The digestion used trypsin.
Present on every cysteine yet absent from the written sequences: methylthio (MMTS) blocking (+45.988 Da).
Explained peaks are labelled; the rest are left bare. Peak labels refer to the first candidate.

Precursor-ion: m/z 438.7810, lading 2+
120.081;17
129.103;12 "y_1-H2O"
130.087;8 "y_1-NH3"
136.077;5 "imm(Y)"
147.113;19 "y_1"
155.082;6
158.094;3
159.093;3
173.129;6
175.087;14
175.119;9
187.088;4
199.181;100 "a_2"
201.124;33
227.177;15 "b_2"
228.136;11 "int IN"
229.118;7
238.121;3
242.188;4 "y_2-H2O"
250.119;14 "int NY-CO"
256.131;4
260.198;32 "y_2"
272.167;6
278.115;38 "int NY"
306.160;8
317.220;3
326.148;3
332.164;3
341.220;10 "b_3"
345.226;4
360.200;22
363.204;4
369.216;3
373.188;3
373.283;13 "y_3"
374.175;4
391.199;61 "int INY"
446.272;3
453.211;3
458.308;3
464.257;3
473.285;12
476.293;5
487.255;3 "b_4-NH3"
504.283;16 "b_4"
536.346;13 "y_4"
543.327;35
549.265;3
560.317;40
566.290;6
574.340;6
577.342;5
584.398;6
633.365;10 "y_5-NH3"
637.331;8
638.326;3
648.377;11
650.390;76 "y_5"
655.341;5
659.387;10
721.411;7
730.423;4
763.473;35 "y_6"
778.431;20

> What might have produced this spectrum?
LINYIIK (confidence 0.99)
Another precursor seems to contribute: DLALM[+15.9949]LGK (2+, m/z 438.75): 229.118 b_2 | 317.220 y_3 | 464.257 y_4 | 577.342 y_5 | 648.377 y_6